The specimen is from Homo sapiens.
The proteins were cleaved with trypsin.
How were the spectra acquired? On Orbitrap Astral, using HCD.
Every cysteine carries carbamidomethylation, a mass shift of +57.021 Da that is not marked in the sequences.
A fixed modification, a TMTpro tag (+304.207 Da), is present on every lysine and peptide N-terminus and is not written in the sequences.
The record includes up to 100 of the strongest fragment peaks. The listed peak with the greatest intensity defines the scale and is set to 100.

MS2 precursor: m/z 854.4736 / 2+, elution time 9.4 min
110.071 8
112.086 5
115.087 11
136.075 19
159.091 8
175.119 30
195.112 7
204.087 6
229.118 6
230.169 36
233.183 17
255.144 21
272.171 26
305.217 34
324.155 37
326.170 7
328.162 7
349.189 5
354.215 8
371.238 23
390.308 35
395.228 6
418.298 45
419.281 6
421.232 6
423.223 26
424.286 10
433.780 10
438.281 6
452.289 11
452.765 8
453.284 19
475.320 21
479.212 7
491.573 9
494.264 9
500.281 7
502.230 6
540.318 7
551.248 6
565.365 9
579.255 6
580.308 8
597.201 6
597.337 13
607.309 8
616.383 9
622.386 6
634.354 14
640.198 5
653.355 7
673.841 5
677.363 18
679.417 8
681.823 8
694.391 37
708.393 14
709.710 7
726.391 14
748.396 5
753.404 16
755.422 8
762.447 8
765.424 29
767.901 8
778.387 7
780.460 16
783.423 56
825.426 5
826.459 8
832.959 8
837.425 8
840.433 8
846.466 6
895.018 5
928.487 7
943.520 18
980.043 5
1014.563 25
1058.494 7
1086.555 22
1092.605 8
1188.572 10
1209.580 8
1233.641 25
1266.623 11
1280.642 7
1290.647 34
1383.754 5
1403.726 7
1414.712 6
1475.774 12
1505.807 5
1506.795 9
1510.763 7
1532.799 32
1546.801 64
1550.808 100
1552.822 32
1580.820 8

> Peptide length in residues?
It has 13 residues.

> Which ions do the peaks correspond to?
Imm-R-NH3 (112.09), Imm-Y (136.08), y1 (175.12), y2-NH3 (255.14), y2 (272.17), internal PPE (324.16), internal PEV (326.17), y3-NH3 (354.22), y3 (371.24), a1 (390.31), b1 (418.30), internal PPEV (423.22), b2 (475.32), y4 (500.28), y5-NH3 (580.31), y5 (597.34), b3 (622.39), y6-NH3 (677.36), b4 (679.42), y6 (694.39), y7-NH3 (748.40), b5-H2O (762.45), y7 (765.42), b5 (780.46), y8 (928.49), b6 (943.52), b7 (1014.56), y10 (1086.56), y11 (1233.64), y12 (1290.65)

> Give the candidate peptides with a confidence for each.
LGFGTYAPPEVPR, very high, 99%

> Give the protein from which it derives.
Aldo-keto reductase family 1 member C3 (AKR1C3, P42330), residues 19 to 31; the same sequence is also encoded elsewhere (other genes: 1).

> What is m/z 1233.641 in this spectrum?
The peak at m/z 1233.641 belongs to y11, i.e. the last 11 residues (FGTYAPPEVPR), charge 1+.

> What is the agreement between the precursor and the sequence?
We calculate m/z 854.4731, so the error is +0.6 ppm.